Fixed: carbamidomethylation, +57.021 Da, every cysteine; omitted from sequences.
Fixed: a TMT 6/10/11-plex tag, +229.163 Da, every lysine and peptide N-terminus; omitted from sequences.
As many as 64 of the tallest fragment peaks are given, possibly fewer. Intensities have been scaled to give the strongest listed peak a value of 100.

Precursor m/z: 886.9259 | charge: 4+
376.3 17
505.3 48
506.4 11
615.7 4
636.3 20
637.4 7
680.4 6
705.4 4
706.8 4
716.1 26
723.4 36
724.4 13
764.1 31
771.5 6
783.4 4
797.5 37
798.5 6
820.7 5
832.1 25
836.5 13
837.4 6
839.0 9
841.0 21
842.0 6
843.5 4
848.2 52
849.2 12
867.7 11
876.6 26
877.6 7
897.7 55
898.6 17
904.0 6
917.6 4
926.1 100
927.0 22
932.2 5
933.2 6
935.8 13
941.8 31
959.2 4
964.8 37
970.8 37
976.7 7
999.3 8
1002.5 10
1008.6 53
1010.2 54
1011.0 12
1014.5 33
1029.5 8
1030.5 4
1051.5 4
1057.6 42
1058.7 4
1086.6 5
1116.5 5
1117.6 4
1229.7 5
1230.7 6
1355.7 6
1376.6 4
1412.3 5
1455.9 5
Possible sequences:
#1 NSMHVDMADEAYSIGPAPSQQSYLSMEK (99%)
Calculated mass: 3543.6726 Da | Mass error: +0.5 ppm | Matched intensity: 59% | Bond coverage: 15 of 27 | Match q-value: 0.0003 | Protein: Methylcrotonoyl-CoA carboxylase subunit alpha, mitochondrial (MCCC1, Q96RQ3) | Position in protein: 85-112 | Protein's organism: Homo sapiens | Order not shown by the fragments: N1-D9, P16-A17, P18-Q21
Fragment matches: 376.3 = y1, 505.3 = y2, 636.3 = y3, 723.4 = y4, 836.5 = y5, 999.3 = y6, 1086.6 = y7, 764.1 = y11^2, 848.2 = y13^2, 876.6 = y14^2, 933.2 = y15^2, 976.7 = y16^2, 615.7 = b9^2, 680.4 = b10^2, 716.1 = b11^2, 797.5 = b12^2, 841.0 = b13^2, 897.7 = b14^2, 926.1 = b15^2, 1010.2 = b17^2, 705.4 = y4-H2O, 867.7 = y14-H2O^2, 832.1 = b13-H2O^2, 506.4 = y2+i, 637.4 = y3+i, 724.4 = y4+i, 837.4 = y5+i

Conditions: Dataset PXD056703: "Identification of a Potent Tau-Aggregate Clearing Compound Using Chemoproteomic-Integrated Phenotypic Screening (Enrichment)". Species sampled: Homo sapiens. Conditions of this sample: strain: SH-SY5Y; material: cell lysate; extract: streptavidin enrichment of probe-labelled proteins. Digestion was done with trypsin. The mass spectrometer used was Orbitrap Fusion Lumos, with CID as the fragmentation method. Expect fragment mass errors of up to 0.5 m/z.